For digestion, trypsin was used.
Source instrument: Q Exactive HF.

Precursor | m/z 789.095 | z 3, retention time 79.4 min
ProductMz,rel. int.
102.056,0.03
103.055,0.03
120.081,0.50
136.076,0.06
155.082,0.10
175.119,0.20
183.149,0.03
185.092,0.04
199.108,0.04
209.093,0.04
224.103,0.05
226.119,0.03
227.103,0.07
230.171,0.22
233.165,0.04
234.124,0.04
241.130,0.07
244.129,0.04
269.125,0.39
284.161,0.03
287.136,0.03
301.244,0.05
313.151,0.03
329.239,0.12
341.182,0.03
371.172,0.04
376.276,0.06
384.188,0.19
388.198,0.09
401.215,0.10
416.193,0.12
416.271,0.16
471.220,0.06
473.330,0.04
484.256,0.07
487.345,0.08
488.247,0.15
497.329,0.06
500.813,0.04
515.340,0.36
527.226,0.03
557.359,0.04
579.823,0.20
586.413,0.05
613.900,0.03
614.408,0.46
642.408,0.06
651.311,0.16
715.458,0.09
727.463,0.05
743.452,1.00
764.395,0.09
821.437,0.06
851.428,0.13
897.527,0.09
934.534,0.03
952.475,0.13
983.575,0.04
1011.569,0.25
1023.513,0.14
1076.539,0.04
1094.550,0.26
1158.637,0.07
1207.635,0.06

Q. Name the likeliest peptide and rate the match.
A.
1. (tmt)-VSVVEPGNFIAATSLYSPER | 99%

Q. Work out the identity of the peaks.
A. 175.119: y1 | 401.215: y3 | 488.247: y4 | 651.311: y5 | 764.395: y6 | 851.428: y7 | 952.475: y8 | 1023.513: y9 | 1094.550: y10 | 1207.635: y11 | 329.239: b1 | 416.271: b2 | 515.340: b3 | 614.408: b4 | 743.452: b5 | 897.527: b7 | 1011.569: b8 | 1158.637: b9 | 287.136: y2-NH3 | 384.188: y3-NH3 | 471.220: y4-NH3 | 1076.539: y10-H2O | 497.329: b3-H2O | 301.244: a1 | 487.345: a3 | 586.413: a4 | 715.458: a5 | 983.575: a8 | 155.082: internal PG | 185.092: internal SP | 199.108: internal EP-CO | 209.093: internal EP-H2O | 226.119: internal AAT-H2O | 227.103: internal EP | 244.129: internal AAT | 269.125: internal PGN | 416.193: internal PGNF | 102.056: Imm-E | 120.081: Imm-F | 136.076: Imm-Y | 230.171: cleaved tag

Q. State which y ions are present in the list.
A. y1, y3, y4, y5, y6, y7, y8, y9, y10 and y11.

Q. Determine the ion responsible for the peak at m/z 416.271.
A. Peak m/z 416.271 -> b2: the first 2 residues (VS), charge 1+.

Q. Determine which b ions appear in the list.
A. b1, b2, b3, b4, b5, b7, b8 and b9.